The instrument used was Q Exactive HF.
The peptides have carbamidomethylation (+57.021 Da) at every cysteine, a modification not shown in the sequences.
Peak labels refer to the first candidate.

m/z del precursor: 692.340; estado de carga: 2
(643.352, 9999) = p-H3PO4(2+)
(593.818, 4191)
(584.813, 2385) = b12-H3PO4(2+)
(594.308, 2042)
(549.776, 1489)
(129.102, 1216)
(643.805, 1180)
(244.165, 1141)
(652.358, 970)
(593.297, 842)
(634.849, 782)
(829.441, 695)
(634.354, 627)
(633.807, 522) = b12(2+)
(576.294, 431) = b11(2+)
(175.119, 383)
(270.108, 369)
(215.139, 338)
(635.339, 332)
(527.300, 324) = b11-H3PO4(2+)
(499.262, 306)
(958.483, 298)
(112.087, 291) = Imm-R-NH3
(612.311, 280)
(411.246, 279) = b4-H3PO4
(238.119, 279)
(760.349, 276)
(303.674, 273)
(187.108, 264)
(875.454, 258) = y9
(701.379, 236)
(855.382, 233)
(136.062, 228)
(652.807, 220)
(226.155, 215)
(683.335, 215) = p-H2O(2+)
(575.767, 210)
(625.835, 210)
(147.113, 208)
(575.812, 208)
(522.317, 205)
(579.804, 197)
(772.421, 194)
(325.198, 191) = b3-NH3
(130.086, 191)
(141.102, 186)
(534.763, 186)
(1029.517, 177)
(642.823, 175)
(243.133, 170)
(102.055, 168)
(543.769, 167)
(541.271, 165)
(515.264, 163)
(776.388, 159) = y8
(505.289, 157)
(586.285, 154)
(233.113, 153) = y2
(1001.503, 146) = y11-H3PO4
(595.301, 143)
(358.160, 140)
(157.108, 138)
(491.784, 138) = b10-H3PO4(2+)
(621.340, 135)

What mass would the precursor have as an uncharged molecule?
The value is 1382.665 Da, the product of (m/z − 1.00728) and 2.

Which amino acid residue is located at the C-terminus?
That is valine (V).

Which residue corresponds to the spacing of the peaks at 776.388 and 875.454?
Measured gap 99.066 versus residue mass 99.068: a match to valine (V).

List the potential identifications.
KRGS(+79.97)VRGTSAADV
Assignment confidence: 90%
Other possibilities: -